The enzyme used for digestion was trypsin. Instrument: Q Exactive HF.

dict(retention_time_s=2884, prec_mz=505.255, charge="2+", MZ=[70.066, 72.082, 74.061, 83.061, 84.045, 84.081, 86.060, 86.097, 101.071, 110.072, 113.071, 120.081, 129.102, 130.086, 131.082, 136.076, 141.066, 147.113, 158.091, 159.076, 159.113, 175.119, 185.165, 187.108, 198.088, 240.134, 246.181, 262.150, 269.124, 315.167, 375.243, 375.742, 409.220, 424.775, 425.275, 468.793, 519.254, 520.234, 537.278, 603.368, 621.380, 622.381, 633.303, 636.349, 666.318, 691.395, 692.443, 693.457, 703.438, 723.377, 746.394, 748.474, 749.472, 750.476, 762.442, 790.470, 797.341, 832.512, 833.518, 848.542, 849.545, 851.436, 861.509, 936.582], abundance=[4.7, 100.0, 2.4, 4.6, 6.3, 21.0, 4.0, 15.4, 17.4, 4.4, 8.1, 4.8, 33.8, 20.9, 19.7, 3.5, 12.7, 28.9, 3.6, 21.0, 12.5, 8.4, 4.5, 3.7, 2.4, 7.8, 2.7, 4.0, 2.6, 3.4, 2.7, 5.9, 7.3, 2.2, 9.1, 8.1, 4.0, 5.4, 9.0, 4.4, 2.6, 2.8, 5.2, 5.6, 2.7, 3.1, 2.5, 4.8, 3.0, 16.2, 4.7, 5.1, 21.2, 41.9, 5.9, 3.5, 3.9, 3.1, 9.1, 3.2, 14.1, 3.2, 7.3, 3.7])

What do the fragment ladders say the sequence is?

A neutral mass of 1008.495 Da follows from the precursor at m/z 505.255 with charge 2+.

With water plus a proton (19.018) as the starting point, the y ladder from the C-terminus reads:
y1 175.119: +156.101 = R
y2 262.150: +87.031 = S
y3 409.220: +147.070 = F
y4 537.278: +128.058 = Q
y5 636.349: +99.071 = V
y6 723.377: +87.028 = S
y7 851.436: +128.059 = Q
From the last y ion to the whole peptide (MH+): 158.07 = a gap consistent with A + S, or G + T

Reading, N- to C-terminus: {158.07}QSVQFSR (unresolved stretches are given as masses).

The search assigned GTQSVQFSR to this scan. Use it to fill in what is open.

- GT: calculated 158.069, observed 158.07
Whole peptide: calculated 1008.499 Da, measured 1008.495.

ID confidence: 99%
Peak identities: y1 = 175.119, y2 = 262.150, y3 = 409.220, y4 = 537.278, y5 = 636.349, y6 = 723.377, y7 = 851.436, b2 = 159.076, y1-NH3 = 158.091, b2-H2O = 141.066, b3-H2O = 269.124, a2 = 131.082, int. QSV = 315.167, imm. V = 72.082, imm. T = 74.061, imm. Q-NH3 = 84.045, imm. Q = 101.071, imm. F = 120.081